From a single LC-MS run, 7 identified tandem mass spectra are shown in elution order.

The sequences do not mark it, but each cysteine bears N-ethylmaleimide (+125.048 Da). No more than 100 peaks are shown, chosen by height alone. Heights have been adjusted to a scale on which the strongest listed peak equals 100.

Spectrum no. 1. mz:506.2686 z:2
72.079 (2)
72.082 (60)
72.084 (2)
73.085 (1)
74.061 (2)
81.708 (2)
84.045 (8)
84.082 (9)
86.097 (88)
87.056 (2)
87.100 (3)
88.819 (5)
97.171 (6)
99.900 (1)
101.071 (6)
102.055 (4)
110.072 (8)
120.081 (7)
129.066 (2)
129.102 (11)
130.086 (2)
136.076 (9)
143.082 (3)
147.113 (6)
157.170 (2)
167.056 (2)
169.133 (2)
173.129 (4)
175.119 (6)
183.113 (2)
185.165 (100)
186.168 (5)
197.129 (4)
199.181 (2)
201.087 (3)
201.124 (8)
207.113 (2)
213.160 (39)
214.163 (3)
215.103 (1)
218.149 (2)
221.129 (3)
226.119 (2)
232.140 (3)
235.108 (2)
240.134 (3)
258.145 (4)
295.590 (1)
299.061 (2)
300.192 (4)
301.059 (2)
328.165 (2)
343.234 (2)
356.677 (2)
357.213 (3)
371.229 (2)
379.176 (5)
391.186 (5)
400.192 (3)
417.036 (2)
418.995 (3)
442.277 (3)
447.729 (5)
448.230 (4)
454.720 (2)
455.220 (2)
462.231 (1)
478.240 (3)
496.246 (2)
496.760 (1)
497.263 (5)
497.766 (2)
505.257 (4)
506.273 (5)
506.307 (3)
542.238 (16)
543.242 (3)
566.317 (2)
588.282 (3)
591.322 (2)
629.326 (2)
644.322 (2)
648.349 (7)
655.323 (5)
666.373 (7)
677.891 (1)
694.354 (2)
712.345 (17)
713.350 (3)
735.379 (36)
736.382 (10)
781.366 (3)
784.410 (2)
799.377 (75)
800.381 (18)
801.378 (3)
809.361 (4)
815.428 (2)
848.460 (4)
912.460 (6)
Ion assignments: y(1) 175.119, y(2) 232.140, y(3) 379.176, y(4) 542.238, y(5) 655.323, y(5)++ 328.165, y(6) 712.345, y(6)++ 356.677, y(7) 799.377, y(7)++ 400.192, y(8) 912.460, b(2) 213.160, b(3) 300.192, b(4) 357.213, y(4)-CH4SO 478.240, y(5)-CH4SO 591.322, y(6)-CH4SO 648.349, y(7)-CH4SO 735.379, y(7)-H2O 781.366, y(7)-H2O++ 391.186, y(8)-CH4SO 848.460, y(8)-H2O++ 447.729, a(2) 185.165, prec-H2O++ 497.263, internal-LS-CO 173.129, internal-LS-H2O 183.113, internal-LS 201.124, internal-LSG-H2O 240.134, internal-LSG 258.145, internal-LSGL 371.229, immonium V 72.082, immonium L/I 86.097, immonium Y 136.076, immonium V isotope 73.085, immonium L/I isotope 87.100, a(2) isotope 186.168, b(2) isotope 214.163, y(8)-H2O++ isotope 448.230, prec-H2O++ isotope 497.766, y(4) isotope 543.242, y(6) isotope 713.350, y(7)-CH4SO isotope 736.382, y(7) isotope 800.381, y(7) 2nd isotope 801.378
Top candidate: VLSGLYM[Oxidation]GR, 99%
Modified residues: oxidation on M7

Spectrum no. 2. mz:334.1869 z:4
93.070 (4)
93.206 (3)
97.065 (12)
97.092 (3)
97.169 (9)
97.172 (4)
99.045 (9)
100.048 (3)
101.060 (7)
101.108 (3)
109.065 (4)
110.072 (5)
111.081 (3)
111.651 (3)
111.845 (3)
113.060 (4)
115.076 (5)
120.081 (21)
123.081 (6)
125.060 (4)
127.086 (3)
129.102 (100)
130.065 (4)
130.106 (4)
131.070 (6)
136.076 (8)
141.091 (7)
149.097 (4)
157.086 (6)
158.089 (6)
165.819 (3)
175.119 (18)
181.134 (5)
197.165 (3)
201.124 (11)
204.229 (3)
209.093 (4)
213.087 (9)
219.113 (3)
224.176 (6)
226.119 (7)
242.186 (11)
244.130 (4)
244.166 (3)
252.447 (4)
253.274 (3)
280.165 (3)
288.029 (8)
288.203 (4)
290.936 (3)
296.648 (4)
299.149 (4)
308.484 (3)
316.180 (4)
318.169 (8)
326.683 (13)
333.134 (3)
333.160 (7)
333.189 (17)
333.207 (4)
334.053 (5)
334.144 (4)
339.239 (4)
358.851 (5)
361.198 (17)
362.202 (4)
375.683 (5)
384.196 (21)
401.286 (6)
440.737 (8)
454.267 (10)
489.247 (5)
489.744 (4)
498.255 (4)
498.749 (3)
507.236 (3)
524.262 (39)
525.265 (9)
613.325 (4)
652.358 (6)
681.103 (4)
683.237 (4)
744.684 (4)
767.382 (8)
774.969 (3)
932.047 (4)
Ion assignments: y(1) 175.119, y(2) 361.198, y(3) 524.262, y(4) 652.358, y(4)++ 326.683, y(5) 767.382, y(5)++ 384.196, y(6)++ 440.737, y(7)++ 498.255, b(2) 242.186, b(3) 339.239, b(4) 454.267, y(3)-NH3 507.236, y(4)-NH3++ 318.169, y(5)-NH3++ 375.683, y(7)-H2O++ 489.247, b(2)-H2O 224.176, a(1) 101.108, immonium Y 136.076, y(2) isotope 362.202, y(7)-H2O++ isotope 489.744, y(3) isotope 525.265
Top candidate: KLPDLDKYWR, 99%
Modified residues: none

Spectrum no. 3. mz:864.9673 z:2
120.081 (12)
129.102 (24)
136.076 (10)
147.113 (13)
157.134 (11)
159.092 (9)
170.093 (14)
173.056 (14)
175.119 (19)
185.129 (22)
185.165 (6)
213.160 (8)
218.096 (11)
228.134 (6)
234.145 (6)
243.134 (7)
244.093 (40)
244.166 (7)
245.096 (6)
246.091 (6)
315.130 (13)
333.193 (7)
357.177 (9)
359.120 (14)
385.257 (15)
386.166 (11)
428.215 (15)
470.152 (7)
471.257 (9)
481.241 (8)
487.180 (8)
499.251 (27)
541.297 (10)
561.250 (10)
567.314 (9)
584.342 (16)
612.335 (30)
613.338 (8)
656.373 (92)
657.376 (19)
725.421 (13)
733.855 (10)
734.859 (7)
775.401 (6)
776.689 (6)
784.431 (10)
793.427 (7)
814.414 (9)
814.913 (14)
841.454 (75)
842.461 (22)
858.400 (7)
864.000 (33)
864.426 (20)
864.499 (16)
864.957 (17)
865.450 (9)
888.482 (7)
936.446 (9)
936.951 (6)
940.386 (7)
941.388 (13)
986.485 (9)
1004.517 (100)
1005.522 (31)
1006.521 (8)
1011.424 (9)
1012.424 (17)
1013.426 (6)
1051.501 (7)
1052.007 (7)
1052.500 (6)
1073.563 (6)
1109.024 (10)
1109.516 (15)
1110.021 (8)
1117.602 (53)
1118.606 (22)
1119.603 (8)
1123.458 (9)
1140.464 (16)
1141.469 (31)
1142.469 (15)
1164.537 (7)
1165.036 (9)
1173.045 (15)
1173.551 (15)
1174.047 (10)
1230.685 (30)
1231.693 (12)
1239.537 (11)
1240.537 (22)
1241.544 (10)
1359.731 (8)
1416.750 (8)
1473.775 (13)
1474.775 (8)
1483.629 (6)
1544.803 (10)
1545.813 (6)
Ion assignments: y(1) 175.119, y(3) 385.257, y(6) 656.373, y(7) 784.431, y(8) 841.454, y(9) 1004.517, y(10) 1117.602, y(11) 1230.685, y(12) 1359.731, y(13) 1416.750, y(14) 1473.775, y(15) 1544.803, b(2) 185.129, b(6) 499.251, b(7) 612.335, b(8) 725.421, b(9) 888.482, b(11) 1073.563, b(6)-H2O 481.241, a(2) 157.134, a(6) 471.257, a(7) 584.342, internal-EL 243.134, internal-GGE 244.093, internal-AGGE 315.130, internal-GGEL 357.177, immonium Y 136.076, internal-GGE isotope 245.096, b(7) isotope 613.338, y(6) isotope 657.376, y(8) isotope 842.461, y(9) isotope 1005.522, y(9) 2nd isotope 1006.521, y(10) isotope 1118.606, y(10) 2nd isotope 1119.603, y(11) isotope 1231.693, y(14) isotope 1474.775, y(15) isotope 1545.813
Top candidate: IAAGGELLYGQPSSPLR, 99%
Modified residues: none

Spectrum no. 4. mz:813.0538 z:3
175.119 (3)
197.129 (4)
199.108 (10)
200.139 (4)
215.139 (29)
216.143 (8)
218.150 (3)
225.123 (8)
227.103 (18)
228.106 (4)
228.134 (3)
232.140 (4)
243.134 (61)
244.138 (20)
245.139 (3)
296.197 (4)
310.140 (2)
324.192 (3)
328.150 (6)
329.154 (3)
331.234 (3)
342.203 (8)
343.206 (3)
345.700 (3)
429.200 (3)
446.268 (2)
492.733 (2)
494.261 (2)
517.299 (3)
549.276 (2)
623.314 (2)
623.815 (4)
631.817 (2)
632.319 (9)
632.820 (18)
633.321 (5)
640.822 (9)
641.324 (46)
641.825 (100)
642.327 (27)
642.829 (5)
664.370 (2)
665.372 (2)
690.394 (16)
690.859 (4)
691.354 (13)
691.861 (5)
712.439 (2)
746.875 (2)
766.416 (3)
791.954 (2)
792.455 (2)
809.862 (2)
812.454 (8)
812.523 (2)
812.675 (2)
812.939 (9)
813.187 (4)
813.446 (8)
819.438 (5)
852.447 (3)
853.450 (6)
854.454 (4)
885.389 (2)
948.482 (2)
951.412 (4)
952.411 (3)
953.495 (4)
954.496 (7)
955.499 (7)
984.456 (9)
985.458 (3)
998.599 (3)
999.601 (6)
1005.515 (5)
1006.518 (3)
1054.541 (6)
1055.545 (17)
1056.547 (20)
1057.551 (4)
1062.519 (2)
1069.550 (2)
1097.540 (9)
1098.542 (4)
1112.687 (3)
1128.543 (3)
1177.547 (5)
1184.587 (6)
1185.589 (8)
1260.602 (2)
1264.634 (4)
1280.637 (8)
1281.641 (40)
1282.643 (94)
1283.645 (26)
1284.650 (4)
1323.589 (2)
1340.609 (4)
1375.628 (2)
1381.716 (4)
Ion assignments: y(1) 175.119, y(2) 232.140, y(4) 446.268, y(6) 690.394, y(6)++ 345.700, y(7) 819.438, y(8) 948.482, y(9) 1062.519, y(10) 1177.547, y(11) 1340.609, b(7) 885.389, b(8) 984.456, b(8)++ 492.733, b(9) 1097.540, b(9)++ 549.276, b(10) 1260.602, b(11) 1375.628, b(13)++ 809.862, y(11)-NH3 1323.589, a(9) 1069.550, b(8) isotope 985.458, b(9) isotope 1098.542
Top candidate: TSRPNTCVIYDNEEPFTIGR, 90%
Modified residues: only the fixed ones

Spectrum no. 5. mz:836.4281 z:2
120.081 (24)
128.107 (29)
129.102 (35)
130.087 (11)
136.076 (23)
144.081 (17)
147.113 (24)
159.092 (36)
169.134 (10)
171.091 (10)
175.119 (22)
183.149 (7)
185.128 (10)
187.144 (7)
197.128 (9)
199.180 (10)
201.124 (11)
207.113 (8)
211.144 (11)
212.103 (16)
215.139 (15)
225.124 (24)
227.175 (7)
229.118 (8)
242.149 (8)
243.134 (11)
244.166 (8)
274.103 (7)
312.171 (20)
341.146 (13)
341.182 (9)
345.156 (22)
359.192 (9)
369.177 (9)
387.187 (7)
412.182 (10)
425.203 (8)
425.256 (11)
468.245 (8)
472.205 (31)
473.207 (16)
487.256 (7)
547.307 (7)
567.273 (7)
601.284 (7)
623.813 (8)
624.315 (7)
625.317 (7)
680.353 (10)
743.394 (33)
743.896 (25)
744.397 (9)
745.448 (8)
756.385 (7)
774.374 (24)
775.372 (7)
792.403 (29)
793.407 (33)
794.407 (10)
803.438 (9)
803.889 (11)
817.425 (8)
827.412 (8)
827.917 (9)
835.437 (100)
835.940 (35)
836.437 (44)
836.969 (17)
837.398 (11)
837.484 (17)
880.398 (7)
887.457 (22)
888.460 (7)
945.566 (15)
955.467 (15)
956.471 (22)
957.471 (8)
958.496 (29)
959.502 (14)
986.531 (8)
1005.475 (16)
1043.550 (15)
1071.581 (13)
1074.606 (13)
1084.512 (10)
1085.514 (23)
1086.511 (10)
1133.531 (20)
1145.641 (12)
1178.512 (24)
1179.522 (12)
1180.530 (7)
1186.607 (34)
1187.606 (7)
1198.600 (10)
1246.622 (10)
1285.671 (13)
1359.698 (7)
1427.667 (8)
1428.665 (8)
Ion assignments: y(1) 175.119, y(7) 774.374, y(8) 887.457, y(9) 958.496, y(10) 1071.581, y(11) 1186.607, y(12) 1285.671, b(3) 274.103, b(4) 387.187, b(6) 601.284, b(4)-H2O 369.177, b(5)-H2O 468.245, a(4) 359.192, prec++ 836.437, y(7) isotope 775.372, y(8) isotope 888.460, y(9) isotope 959.502, y(11) isotope 1187.606
Top candidate: ESGLVDIALGNDDVVR, 99%
Modified residues: none

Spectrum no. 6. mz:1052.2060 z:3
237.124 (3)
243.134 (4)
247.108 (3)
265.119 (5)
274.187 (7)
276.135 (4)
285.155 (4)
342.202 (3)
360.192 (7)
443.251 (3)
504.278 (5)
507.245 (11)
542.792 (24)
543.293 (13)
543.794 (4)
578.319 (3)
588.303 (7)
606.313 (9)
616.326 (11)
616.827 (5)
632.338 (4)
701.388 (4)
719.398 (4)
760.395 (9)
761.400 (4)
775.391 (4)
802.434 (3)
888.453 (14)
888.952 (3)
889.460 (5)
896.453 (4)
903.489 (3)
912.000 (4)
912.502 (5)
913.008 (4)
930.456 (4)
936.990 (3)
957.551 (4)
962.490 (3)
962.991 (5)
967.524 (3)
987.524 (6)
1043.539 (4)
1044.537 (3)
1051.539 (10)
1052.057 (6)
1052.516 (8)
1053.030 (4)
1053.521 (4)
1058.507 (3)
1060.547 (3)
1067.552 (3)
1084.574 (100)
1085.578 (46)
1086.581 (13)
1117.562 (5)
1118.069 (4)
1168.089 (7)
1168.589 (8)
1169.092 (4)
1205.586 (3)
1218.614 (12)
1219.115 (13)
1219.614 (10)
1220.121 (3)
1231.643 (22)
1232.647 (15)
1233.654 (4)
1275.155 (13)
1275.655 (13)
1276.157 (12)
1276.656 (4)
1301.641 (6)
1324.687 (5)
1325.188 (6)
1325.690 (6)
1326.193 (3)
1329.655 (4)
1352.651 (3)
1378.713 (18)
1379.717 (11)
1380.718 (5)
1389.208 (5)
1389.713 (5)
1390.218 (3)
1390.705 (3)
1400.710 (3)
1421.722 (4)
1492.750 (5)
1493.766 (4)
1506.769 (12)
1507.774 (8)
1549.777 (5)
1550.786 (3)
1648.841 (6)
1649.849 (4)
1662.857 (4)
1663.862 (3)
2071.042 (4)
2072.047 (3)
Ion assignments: y(2) 274.187, y(4) 504.278, y(5) 632.338, y(6) 760.395, y(7) 888.453, y(8) 987.524, y(9) 1084.574, y(9)++ 542.792, y(10) 1231.643, y(10)++ 616.326, y(11) 1378.713, y(12) 1506.769, y(14) 1662.857, y(20)++ 1117.562, y(21)++ 1168.089, y(22)++ 1218.614, y(23)++ 1275.155, y(24)++ 1324.687, y(25)++ 1389.208, b(2) 265.119, b(4) 507.245, b(5) 606.313, b(6) 719.398, b(13) 1421.722, b(14) 1492.750, b(15) 1549.777, b(15)++ 775.391, b(16) 1648.841, b(18)++ 962.490, b(19) 2071.042, y(9)-NH3 1067.552, b(2)-H2O 247.108, b(3)-H2O 360.192, b(5)-H2O 588.303, b(6)-H2O 701.388, b(7)-H2O 802.434, b(8)-H2O 903.489, a(2) 237.124, a(5) 578.319, internal-IE 243.134, internal-QF 276.135, internal-GVQ 285.155, internal-IEV 342.202, internal-TIEV 443.251, y(9)++ isotope 543.293, y(9)++ 2nd isotope 543.794, y(10)++ isotope 616.827, y(6) isotope 761.400, y(7) isotope 889.460, b(18)++ isotope 962.991, y(9) isotope 1085.578, y(9) 2nd isotope 1086.581, y(20)++ isotope 1118.069, y(21)++ isotope 1168.589, y(21)++ 2nd isotope 1169.092, y(22)++ isotope 1219.115, y(22)++ 2nd isotope 1219.614, y(22)++ 3rd isotope 1220.121, y(10) isotope 1232.647, y(10) 2nd isotope 1233.654, y(23)++ isotope 1275.655, y(23)++ 2nd isotope 1276.157, y(23)++ 3rd isotope 1276.656, y(24)++ isotope 1325.188, y(24)++ 2nd isotope 1325.690, y(24)++ 3rd isotope 1326.193, y(11) isotope 1379.717, y(11) 2nd isotope 1380.718, y(25)++ isotope 1389.713, y(25)++ 2nd isotope 1390.218, b(14) isotope 1493.766, y(12) isotope 1507.774, b(15) isotope 1550.786, b(16) isotope 1649.849, y(14) isotope 1663.862, b(19) isotope 2072.047
Top candidate: YTIEVLTTDADKAAGVQFFPVQQQTEVR, 99%
Modified residues: none

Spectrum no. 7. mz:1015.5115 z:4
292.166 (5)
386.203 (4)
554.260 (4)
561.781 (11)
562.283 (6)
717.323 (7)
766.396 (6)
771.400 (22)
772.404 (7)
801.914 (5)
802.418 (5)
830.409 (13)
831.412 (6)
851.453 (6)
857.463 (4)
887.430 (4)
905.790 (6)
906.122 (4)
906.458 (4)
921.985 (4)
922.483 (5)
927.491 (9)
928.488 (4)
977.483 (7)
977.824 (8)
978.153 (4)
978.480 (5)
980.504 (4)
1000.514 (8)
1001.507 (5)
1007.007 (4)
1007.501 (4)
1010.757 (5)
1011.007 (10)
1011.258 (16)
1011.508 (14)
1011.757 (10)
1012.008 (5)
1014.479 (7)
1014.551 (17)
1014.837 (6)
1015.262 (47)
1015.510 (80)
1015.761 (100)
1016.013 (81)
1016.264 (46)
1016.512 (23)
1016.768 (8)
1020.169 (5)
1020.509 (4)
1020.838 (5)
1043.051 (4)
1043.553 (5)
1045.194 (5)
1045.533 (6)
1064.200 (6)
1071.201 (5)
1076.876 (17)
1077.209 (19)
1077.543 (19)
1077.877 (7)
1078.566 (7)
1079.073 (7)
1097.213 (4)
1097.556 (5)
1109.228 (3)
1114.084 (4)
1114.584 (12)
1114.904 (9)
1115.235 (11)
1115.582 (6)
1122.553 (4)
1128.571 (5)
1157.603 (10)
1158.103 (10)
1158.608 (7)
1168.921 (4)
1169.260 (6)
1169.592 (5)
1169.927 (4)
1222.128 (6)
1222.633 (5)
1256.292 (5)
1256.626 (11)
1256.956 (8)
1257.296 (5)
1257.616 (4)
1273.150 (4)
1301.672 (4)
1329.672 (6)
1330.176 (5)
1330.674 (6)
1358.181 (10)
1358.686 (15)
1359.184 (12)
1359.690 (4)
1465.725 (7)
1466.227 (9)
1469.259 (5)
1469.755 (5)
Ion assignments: y(6) 771.400, y(6)++ 386.203, y(8) 927.491, y(16)++ 922.483, y(27)++ 1469.259, b(10) 1122.553, b(10)++ 561.781, b(14)++ 766.396, b(15)++ 801.914, b(16)++ 851.453, b(19)-NH3++ 1007.007, prec-H2O++++ 1011.007, prec-NH3++++ 1011.258, prec++++ 1015.510, b(10)++ isotope 562.283, y(6) isotope 772.404, b(15)++ isotope 802.418, y(8) isotope 928.488, b(19)-NH3++ isotope 1007.501, prec-NH3++++ isotope 1011.508, prec-NH3++++ 2nd isotope 1011.757, prec-NH3++++ 3rd isotope 1012.008, prec++++ isotope 1015.761, prec++++ 2nd isotope 1016.013, prec++++ 3rd isotope 1016.264, y(27)++ isotope 1469.755
Top candidate: RLEAELGSHEPAIQAVQEAGEKLM[Oxidation]DVSNLGVPEIEQR, 90%
Modified residues: oxidation on M24

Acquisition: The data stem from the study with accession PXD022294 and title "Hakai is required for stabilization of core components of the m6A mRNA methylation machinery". In terms of species, the sample is from Drosophila melanogaster. The proteins had been digested by trypsin. Instrument and fragmentation method: Q Exactive Plus, HCD.